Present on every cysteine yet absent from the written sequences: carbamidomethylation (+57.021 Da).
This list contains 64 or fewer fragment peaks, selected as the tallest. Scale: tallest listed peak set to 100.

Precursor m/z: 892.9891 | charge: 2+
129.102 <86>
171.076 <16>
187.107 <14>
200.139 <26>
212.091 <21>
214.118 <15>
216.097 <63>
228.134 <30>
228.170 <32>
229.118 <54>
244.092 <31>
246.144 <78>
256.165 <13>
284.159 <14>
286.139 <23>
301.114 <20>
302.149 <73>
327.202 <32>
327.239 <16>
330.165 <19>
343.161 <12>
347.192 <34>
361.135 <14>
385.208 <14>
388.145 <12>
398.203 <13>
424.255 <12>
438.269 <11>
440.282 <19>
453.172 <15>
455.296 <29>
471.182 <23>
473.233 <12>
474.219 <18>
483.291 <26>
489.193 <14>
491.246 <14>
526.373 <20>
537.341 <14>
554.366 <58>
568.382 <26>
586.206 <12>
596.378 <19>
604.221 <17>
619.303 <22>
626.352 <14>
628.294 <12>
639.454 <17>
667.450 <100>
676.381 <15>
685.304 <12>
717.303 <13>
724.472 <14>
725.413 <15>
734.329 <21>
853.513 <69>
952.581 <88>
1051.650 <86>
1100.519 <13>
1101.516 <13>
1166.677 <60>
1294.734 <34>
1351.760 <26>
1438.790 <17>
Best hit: VKVNIIGEVVDQGSTNL 0.95
Mods: none | Chemical formula: C77H133N21O27 | Calculated monoisotopic mass: 1783.9680 Da | Precursor mass error: -2.4 ppm | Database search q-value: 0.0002 | Observed mass: 1783.964 Da | Order not fixed by the main ion series: V1-K2, N4-I5, N16-L17
Peak identities: 667.450 = b6, 952.581 = b9, 1051.650 = b10, 246.144 = y2, 853.513 = b8, 216.097 = internal TN, 1166.677 = b11, 554.366 = b5, 229.118 = y2-NH3, 347.192 = y3, 1294.734 = b12, 327.202 = internal VNI, 228.170 = b2, 244.092 = internal DQ, 228.134 = y2-H2O, 455.296 = internal KVNI, 1351.760 = b13, 286.139 = internal GEV, 619.303 = y6, 734.329 = y7, 301.114 = internal DQG, 526.373 = a5, 330.165 = y3-NH3, 474.219 = y5-NH3, 639.454 = a6, 1438.790 = b14, 327.239 = b3, 676.381 = b13++, 214.118 = internal VN, 385.208 = internal GEVV, 491.246 = y5, 724.472 = b7, 537.341 = b5-NH3, 717.303 = y7-NH3, 1101.516 = y11-H2O isotope, 1100.519 = y11-H2O, 424.255 = b4-NH3, 473.233 = y5-H2O, 388.145 = internal DQGS, 343.161 = internal VDQ

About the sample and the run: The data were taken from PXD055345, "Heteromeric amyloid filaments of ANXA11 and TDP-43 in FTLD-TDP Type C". In terms of species, the sample is from Homo sapiens. The proteins underwent chymotrypsin digestion. Instrument: Q Exactive Plus (fragmentation by HCD).